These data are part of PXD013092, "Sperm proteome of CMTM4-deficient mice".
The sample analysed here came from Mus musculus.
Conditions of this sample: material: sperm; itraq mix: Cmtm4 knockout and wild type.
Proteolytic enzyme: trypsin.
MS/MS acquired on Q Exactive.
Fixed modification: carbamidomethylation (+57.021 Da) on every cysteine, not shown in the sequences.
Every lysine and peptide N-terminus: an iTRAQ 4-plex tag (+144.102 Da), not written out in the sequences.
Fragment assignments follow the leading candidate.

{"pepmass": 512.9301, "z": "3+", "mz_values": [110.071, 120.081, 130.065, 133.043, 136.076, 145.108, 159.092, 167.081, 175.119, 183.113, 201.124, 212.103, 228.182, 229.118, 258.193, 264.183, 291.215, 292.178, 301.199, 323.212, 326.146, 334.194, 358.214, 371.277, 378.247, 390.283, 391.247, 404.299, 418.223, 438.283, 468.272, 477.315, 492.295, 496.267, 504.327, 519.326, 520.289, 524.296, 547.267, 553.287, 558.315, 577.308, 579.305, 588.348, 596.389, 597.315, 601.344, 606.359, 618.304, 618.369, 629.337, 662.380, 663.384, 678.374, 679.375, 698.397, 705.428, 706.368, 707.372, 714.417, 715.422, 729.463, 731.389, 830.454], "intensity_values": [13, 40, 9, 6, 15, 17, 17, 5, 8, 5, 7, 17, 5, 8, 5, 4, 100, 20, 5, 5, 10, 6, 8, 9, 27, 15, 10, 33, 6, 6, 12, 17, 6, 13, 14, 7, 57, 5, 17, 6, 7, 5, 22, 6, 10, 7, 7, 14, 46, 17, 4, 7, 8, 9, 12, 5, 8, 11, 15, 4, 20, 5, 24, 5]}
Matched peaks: 291.215 y(1) | 404.299 y(2) | 519.326 y(3) | 292.178 b(1) | 496.267 b(3) | 597.315 b(4) | 579.305 b(4)-H2O | 264.183 a(1) | 468.272 a(3) | 120.081 imm F | 133.043 imm C(cam) | 145.108 intact tag
Peptide call: FGFTFNCDIK
Probability correct: 99%
Intensity explained: 32%
Bonds covered: 6 of 9
From protein: RNA 3'-terminal phosphate cyclase (RtcA, Q9D7H3)
Protein positions: 147-156
Protein's organism: Mus musculus
Measured neutral mass: 1535.768 Da